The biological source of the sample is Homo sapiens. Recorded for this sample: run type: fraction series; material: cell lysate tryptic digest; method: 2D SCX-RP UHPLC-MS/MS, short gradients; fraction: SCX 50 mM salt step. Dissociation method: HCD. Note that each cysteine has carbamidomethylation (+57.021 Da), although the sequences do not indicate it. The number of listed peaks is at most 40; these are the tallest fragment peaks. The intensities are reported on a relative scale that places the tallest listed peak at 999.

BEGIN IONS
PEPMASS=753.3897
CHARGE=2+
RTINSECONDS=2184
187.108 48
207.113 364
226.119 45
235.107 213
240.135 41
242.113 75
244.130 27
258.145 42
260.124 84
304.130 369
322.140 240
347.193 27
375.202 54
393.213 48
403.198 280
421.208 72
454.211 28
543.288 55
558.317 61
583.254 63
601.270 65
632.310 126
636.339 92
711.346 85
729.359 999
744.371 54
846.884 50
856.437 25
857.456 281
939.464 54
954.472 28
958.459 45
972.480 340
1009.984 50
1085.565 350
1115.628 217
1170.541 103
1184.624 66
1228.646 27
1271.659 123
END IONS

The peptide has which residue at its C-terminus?
K = lysine.

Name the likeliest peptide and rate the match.
SFSVIDKPPGMAEK
Confidence: 99%

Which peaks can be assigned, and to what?
y7 = 729.359, b3-H2O = 304.130, a2 = 207.113, y10 = 1085.565, y9 = 972.480, y8 = 857.456, b4-H2O = 403.198, b3 = 322.140, b2 = 235.107, y6 = 632.310, y12 = 1271.659, y12^2+ = 636.339, y7-H2O = 711.346, b4 = 421.208, y11 = 1184.624, int(PPGMAE) = 583.254, y10^2+ = 543.288, int(SV) = 187.108, a4 = 393.213, y2-H2O = 258.145, int(PPGMA) = 454.211, y9-H2O = 954.472, y3 = 347.193, int(DK) = 244.130

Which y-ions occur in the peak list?
y3, y6, y7, y8, y9, y10, y11 and y12.